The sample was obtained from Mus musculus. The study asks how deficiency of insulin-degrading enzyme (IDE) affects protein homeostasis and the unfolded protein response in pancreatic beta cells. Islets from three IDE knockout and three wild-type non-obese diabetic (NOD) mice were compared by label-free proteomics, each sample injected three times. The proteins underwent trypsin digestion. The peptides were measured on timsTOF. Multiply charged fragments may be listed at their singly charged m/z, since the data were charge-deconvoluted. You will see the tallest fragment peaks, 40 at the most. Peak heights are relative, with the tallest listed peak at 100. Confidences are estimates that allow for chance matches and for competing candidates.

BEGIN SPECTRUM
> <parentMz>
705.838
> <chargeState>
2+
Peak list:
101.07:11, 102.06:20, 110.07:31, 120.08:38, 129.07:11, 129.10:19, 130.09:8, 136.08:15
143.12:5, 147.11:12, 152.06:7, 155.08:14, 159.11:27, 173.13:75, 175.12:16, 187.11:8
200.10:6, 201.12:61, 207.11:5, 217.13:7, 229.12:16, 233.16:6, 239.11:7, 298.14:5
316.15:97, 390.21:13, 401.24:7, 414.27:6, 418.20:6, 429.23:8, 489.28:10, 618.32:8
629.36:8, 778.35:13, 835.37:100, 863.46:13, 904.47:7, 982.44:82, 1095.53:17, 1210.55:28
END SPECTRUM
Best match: SLDLFGC[Carbamidomethyl]EVTNR
ID confidence: 99%
PTMs: carbamidomethylation on C7
Elemental formula: C59H95N17O21S
Share of listed intensity explained: 72%
Protein: Acidic leucine-rich nuclear phosphoprotein 32 family member B (Anp32b, Q9EST5)
Protein positions: 117-128
Protein's organism: Mus musculus
Order taken from the database: S1-L2, T10-N11
Peak labels: [(175.12, "y1 +R"), (390.21, "y3 +TN"), (489.28, "y4 +V"), (618.32, "y5 +E"), (778.35, "y6 +C[Carbamidomethyl]"), (835.37, "y7 +G"), (982.44, "y8 +F"), (1095.53, "y9 +L"), (1210.55, "y10 +D"), (201.12, "b2 +SL"), (316.15, "b3 +D"), (429.23, "b4 +L"), (298.14, "b3-H2O"), (173.13, "a2"), (401.24, "a4"), (229.12, "internal-LD"), (102.06, "immonium E"), (120.08, "immonium F")]